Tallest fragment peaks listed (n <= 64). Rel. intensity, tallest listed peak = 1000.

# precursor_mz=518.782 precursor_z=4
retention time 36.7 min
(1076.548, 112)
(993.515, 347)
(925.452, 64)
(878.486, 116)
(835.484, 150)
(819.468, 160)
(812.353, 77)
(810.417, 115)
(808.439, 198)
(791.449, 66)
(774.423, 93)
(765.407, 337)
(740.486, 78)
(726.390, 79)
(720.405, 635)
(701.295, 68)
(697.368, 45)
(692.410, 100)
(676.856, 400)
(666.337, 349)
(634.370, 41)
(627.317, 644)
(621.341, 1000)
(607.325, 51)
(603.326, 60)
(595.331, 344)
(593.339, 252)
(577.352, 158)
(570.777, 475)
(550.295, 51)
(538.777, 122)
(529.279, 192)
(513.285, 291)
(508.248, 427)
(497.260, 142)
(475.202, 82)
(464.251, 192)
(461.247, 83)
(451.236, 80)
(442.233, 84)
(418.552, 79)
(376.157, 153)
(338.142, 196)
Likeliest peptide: AHELGLVVLM(+15.99)DIVHSHASK, confident
Monoisotopic mass: 2071.0884 Da | Backbone bonds with an ion: 13 of 18 | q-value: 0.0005 | Neutral mass: 2071.099 Da | Stretches of unproven order: A1-E3, H16-K19
What each peak is: y4 = 442.233, y5 = 529.279, y6 = 666.337, y7 = 765.407, y8 = 878.486, y9 = 993.515, y9^2 = 497.260, y10^2 = 570.777, y11^2 = 627.317, y11^3 = 418.552, y12^2 = 676.856, y13^2 = 726.390, b3 = 338.142, b4 = 451.236, b5 = 508.248, b6 = 621.341, b7 = 720.405, b8 = 819.468, y10-CH4SO = 1076.548, y10-CH4SO^2 = 538.777, y14-NH3^2 = 774.423, b6-H2O = 603.326, a6 = 593.339, a7 = 692.410, int(LM(+15.99)D) = 376.157

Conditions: Material from Arabidopsis thaliana was analysed. The study asks how loss of ABC1 atypical kinases changes the protein composition of chloroplast plastoglobules and thylakoids in Arabidopsis. Wild type and null mutants abc1k1, abc1k3 and abc1k6 were grown on soil, and plastoglobule and thylakoid proteins were separated on two gels (biological replicates). Each lane was cut into gel slices and analysed by label-free LC-MS/MS. Conditions of this sample: strain: Col-0; time: 2.5 weeks growth; medium: soil, 16 hour photoperiod. The protein sample was treated with trypsin for digestion. Mass spectrometer: Q Exactive.